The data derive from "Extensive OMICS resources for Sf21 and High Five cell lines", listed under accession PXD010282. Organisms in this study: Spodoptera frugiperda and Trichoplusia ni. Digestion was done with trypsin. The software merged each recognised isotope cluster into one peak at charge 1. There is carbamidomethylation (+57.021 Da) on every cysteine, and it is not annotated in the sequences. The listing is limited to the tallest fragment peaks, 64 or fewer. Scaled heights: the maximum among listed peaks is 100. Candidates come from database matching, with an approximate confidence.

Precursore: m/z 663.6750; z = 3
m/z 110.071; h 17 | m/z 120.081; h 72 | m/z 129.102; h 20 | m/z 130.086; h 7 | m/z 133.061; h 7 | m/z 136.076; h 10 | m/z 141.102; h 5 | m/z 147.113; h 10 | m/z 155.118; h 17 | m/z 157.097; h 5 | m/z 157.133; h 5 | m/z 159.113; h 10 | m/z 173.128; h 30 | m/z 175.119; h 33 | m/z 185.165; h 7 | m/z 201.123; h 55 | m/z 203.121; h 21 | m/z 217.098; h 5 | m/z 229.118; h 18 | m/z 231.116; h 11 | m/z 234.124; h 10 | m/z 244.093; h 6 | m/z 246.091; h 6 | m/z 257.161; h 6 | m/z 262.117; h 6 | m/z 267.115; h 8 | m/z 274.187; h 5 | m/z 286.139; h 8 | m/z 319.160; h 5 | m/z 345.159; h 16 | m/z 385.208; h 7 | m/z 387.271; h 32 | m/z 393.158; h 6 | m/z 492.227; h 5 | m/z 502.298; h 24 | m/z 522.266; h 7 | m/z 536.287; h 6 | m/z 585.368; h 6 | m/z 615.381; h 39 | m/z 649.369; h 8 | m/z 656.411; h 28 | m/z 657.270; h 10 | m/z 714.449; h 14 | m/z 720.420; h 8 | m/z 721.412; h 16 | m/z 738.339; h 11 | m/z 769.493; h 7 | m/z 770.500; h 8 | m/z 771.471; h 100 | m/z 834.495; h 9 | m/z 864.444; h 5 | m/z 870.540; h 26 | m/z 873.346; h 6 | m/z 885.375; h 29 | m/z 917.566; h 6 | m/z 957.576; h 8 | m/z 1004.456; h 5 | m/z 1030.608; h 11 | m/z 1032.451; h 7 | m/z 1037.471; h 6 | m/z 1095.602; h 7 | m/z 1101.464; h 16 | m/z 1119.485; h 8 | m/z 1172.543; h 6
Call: DLGVHSEM(ox)FSVGVIDLVR - 0.99
Formula: C87H141N23O28S
Explained intensity: 60%
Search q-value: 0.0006
Annotated peaks: 771.471: y7, 120.081: F immonium, 201.123: a2, 615.381: y5, 175.119: y1, 387.271: y3, 885.375: b8, 870.540: y8, 502.298: y4, 129.102: internal GV-CO, 229.118: b2, 110.071: H immonium, 1101.464: b10-H2O, 714.449: y6, 738.339: b7, 1119.485: b10, 286.139: b3, 957.576: y9, 522.266: b5, 385.208: b4, 1032.451: b9, 257.161: y2-NH3, 157.097: internal GV, 274.187: y2